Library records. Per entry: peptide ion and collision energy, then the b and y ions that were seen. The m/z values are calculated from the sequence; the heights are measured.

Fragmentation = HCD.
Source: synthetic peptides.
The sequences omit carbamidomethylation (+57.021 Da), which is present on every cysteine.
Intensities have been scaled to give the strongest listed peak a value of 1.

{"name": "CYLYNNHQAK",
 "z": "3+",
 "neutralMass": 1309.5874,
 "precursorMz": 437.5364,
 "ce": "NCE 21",
 "mz": [147.1128, 218.1499, 299.1588, 324.1013, 346.2085, 356.1803, 437.7119, 483.2674, 494.2540, 547.2296, 575.7856, 582.7482, 597.3104, 600.2487, 711.3533, 874.4166],
 "height": [0.060, 0.020, 0.010, 0.140, 0.020, 0.090, 1.000, 0.030, 0.960, 0.010, 0.270, 0.020, 0.020, 0.020, 0.080, 0.020],
 "ann": ["y1", "y2", "y5²⁺", "b2", "y3", "y6²⁺", "y7²⁺", "y4", "y8²⁺", "b8²⁺", "y9²⁺", "b9²⁺", "y5", "b4", "y6", "y7"]}

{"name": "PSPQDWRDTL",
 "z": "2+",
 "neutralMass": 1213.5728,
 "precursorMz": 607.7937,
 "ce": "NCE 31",
 "mz": [132.1019, 185.0921, 233.1496, 467.2249, 504.2776, 515.7513, 525.2303, 559.2673, 690.3569, 805.3839, 933.4424, 1030.4952, 1117.5272],
 "height": [0.030, 0.200, 0.020, 0.030, 0.050, 1.000, 0.030, 0.100, 0.390, 0.370, 0.280, 0.600, 0.170],
 "ann": ["y1", "b2", "y2", "y7²⁺", "y4", "y8²⁺", "b5", "y9²⁺", "y5", "y6", "y7", "y8", "y9"]}

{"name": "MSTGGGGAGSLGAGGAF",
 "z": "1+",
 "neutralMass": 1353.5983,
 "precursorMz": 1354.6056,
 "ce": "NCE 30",
 "mz": [166.0863, 351.1663, 422.2034, 479.2249, 491.1919, 548.2133, 592.3090, 619.2504, 676.2719, 679.3409, 736.3624, 763.3040, 807.3995, 864.4210, 876.3880, 933.4095, 1004.4466, 1035.4854, 1118.4895, 1189.5266],
 "height": [0.147, 0.387, 0.280, 1.000, 0.120, 0.133, 0.987, 0.493, 0.373, 0.387, 0.387, 0.493, 0.160, 0.333, 0.267, 0.253, 0.227, 0.187, 0.240, 0.160],
 "ann": ["y1", "y4", "y5", "y6", "b6", "b7", "y7", "b8", "b9", "y8", "y9", "b10", "y10", "y11", "b11", "b12", "b13", "y14", "b15", "b16"]}

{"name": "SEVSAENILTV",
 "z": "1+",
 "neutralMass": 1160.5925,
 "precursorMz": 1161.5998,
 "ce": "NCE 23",
 "mz": [332.2180, 403.1823, 474.2195, 559.3450, 603.2620, 688.3876, 717.3050, 759.4247, 830.3890, 846.4567, 943.4731, 1044.5208],
 "height": [0.010, 0.010, 0.020, 0.050, 0.080, 0.040, 0.210, 0.020, 1.000, 0.050, 0.530, 0.350],
 "ann": ["y3", "b4", "b5", "y5", "b6", "y6", "b7", "y7", "b8", "y8", "b9", "b10"]}

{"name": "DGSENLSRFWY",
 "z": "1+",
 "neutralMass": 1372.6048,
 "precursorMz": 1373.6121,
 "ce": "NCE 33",
 "mz": [182.0812, 368.1605, 389.1303, 503.1732, 515.2289, 616.2573, 671.3300, 703.2893, 758.3621, 859.3904, 871.4461, 985.4890, 1006.4589, 1192.5382, 1258.5851],
 "height": [0.010, 0.020, 0.030, 0.040, 0.010, 0.100, 0.050, 0.030, 0.050, 0.190, 0.060, 0.270, 0.050, 0.070, 1.000],
 "ann": ["y1", "y2", "b4", "b5", "y3", "b6", "y4", "b7", "y5", "b8", "y6", "y7", "b9", "b10", "y10"]}

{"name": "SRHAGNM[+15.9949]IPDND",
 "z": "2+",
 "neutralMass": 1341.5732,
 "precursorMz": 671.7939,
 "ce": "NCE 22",
 "mz": [244.1404, 248.0877, 381.1993, 442.2138, 452.2365, 460.1674, 490.7402, 548.2537, 573.2515, 605.2751, 770.3362, 883.4203, 891.3513, 1095.5000, 1099.4473],
 "height": [0.030, 0.060, 0.030, 0.070, 0.050, 0.940, 0.040, 0.170, 0.030, 0.290, 0.040, 1.000, 0.030, 0.050, 0.030],
 "ann": ["b2", "y2", "b3", "b8²⁺", "b4", "y4", "b9²⁺", "b10²⁺", "y5", "b11²⁺", "b7", "b8", "y8", "b10", "y10"]}